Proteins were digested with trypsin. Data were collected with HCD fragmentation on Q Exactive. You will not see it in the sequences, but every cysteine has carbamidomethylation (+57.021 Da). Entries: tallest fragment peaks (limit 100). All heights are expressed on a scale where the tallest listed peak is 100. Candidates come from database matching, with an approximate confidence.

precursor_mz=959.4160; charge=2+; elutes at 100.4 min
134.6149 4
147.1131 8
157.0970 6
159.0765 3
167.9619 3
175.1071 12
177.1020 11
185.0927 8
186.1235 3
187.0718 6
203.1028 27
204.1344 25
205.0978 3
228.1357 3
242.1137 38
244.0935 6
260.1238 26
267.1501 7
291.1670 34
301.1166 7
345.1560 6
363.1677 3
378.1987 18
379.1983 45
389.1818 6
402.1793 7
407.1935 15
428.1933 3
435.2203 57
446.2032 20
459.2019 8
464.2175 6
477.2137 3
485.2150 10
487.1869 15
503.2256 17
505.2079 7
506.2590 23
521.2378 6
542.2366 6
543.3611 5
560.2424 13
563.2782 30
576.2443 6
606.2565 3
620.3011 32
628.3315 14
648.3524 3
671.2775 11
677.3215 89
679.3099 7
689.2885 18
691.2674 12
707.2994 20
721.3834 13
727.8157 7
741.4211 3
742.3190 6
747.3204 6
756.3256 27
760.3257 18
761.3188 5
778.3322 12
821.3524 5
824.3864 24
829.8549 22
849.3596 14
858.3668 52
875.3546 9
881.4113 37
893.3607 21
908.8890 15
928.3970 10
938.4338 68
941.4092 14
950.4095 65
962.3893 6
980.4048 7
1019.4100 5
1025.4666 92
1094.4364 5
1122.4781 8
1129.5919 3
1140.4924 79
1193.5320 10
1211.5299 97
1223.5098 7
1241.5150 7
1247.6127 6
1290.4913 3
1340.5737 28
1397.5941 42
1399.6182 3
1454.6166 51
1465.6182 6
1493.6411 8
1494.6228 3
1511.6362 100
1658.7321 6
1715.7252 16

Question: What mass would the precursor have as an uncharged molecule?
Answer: Mass (neutral) 1916.817 Da, computed as (m/z − 1.00728) × 2.

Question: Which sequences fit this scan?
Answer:
1. TTGFGGGEADSGGFGGGAGSSGK (prob. 0.99)

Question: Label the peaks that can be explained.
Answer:
ion	m/z
y19	1511.6362
y15	1211.5299
y13	1025.4666
y9	677.3215
y14	1140.4924
y12	938.4338
precursor-H2O^2	950.4095
y5	435.2203
y21^2	858.3668
y18	1454.6166
a4	379.1983
y17	1397.5941
b3-H2O	242.1137
y11	881.4113
y3	291.1670
y8	620.3011
y7	563.2782
y16	1340.5737
b2	203.1028
y19^2	756.3256
b3	260.1238
y2	204.1344
y10	824.3864
y6	506.2590
y20^2	829.8549
b10	893.3607
b5-H2O	446.2032
b8	707.2994
b9-H2O	760.3257
b8-H2O	689.2885
y4	378.1987
b6-H2O	503.2256
y21	1715.7252
y22^2	908.8890
b4	407.1935
y21-H2O^2	849.3596
b7-H2O	560.2424
b9	778.3322
a2	175.1071
int(GF-CO)	177.1020
b10-H2O	875.3546
b2-H2O	185.0927
y1	147.1131
y14-H2O	1122.4781
a8	679.3099
int(GGGE)	301.1166
b14	1241.5150
b11	980.4048
y18^2	727.8157
b11-H2O	962.3893
b6	521.2378
y19-H2O^2	747.3204
b5	464.2175
b4-H2O	389.1818
int(GGE)	244.0935
int(GE)	187.0718
b13	1094.4364
b12-H2O	1019.4100
int(TG)	159.0765
y2-H2O	186.1235
int(TGFG)	363.1677
int(GF)	205.0978
y19-NH3	1494.6228

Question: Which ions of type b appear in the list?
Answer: b2, b3, b4, b5, b6, b8, b9, b10, b11, b13 and b14.

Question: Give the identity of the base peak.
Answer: The annotation at m/z 1511.6362 is y19, which stands for the last 19 residues (GGGEADSGGFGGGAGSSGK), charge 1+.

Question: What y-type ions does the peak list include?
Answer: y1, y2, y3, y4, y5, y6, y7, y8, y9, y10, y11, y12, y13, y14, y15, y16, y17, y18, y19, y20, y21 and y22.

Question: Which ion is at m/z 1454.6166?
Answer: Peak m/z 1454.6166 -> y18: the last 18 residues (GGEADSGGFGGGAGSSGK), charge 1+.